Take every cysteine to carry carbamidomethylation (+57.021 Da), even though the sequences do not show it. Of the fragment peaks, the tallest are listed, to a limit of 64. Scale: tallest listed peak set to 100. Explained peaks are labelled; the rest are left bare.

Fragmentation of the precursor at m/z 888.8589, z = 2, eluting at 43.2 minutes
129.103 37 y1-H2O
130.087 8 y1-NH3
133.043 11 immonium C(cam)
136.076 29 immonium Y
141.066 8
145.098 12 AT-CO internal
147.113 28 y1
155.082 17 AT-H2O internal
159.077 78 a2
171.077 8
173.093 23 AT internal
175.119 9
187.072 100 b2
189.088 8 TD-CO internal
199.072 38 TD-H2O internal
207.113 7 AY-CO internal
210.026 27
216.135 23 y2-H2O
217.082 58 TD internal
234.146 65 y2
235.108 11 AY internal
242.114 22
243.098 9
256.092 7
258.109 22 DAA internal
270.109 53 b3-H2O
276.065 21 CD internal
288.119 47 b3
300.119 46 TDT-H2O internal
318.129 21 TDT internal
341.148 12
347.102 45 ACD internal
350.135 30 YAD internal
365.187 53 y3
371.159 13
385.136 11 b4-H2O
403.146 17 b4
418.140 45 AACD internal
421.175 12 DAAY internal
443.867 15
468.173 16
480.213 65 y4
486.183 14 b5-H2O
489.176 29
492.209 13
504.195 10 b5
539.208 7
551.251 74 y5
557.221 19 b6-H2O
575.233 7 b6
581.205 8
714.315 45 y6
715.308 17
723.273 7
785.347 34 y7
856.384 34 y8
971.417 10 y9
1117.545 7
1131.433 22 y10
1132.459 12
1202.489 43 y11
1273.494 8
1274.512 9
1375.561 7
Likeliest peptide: DATDTAACDAAYADMSK (very high)
PTMs: only the fixed ones
From protein: BIG2 domain-containing protein (HMPREF9195_01291, A0AA87NSU6)
Neutral mass: 1775.703 Da
Order not shown by the fragments: D1-A2

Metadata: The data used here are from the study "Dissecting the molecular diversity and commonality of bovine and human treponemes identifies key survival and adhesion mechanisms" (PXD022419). Recorded for this sample: material: cell pellet. Proteins were digested with trypsin. MS used: Q Exactive.